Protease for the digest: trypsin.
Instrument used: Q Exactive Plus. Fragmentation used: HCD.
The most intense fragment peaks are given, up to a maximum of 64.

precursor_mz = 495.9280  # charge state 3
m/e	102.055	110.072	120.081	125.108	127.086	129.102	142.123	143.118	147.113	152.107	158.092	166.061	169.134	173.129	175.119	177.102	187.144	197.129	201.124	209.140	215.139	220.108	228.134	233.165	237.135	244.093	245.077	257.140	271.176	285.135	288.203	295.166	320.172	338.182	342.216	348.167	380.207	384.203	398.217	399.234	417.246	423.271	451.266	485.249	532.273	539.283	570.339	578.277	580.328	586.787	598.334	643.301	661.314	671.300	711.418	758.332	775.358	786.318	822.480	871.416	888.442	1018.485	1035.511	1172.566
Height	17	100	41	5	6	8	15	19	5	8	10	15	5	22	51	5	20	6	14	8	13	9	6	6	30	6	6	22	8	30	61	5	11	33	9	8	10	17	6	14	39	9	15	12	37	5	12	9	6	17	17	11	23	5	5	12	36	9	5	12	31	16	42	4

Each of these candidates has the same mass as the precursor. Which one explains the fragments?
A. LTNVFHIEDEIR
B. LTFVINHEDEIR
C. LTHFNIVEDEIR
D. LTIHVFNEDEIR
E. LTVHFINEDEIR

E, i.e. LTVHFINEDEIR. Match counts for b and y ions: 6 for A, 6 for B, 6 for C, 8 for D and 14 for E.

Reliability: 0.99
Marked peaks: 175.119 y1, 288.203 y2, 417.246 y3, 532.273 y4, 661.314 y5, 775.358 y6, 888.442 y7, 1035.511 y8, 1172.566 y9, 586.787 y9(2+), 215.139 b2, 451.266 b4, 598.334 b5, 711.418 b6, 158.092 y1-NH3, 271.176 y2-NH3, 399.234 y3-H2O, 643.301 y5-H2O, 758.332 y6-NH3, 871.416 y7-NH3, 1018.485 y8-NH3, 578.277 y9-NH3(2+), 197.129 b2-H2O, 580.328 b5-H2O, 187.144 a2, 423.271 a4, 570.339 a5, 173.129 internal TV-CO, 201.124 internal TV, 209.140 internal VH-CO, 228.134 internal IN, 237.135 internal VH, 244.093 internal NE, 245.077 internal ED, 257.140 internal HF-CO, 285.135 internal HF, 320.172 internal TVH-H2O, 338.182 internal TVH, 384.203 internal VHF, 398.217 internal HFI, 485.249 internal TVHF, 102.055 E immonium, 110.072 H immonium, 120.081 F immonium